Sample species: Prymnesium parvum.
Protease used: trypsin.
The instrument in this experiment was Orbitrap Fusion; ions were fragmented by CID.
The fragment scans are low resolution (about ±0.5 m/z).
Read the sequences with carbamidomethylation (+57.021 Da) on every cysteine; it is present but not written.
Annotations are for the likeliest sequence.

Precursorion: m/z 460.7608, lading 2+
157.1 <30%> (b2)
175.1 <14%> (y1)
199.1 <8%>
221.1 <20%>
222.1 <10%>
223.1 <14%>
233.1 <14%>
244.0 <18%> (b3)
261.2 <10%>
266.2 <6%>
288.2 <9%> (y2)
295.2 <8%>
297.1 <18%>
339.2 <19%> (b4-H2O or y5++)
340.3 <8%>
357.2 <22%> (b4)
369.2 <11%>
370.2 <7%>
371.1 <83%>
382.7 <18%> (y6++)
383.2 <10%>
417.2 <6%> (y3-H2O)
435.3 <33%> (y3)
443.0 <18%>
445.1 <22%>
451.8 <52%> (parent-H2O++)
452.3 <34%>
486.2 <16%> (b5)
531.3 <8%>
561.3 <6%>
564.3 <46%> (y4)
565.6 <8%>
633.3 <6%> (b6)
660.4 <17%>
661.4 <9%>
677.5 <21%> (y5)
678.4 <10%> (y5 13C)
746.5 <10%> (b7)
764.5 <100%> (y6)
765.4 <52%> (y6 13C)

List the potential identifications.
GVSLEFLR, 0.99

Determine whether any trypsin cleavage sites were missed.
No, none.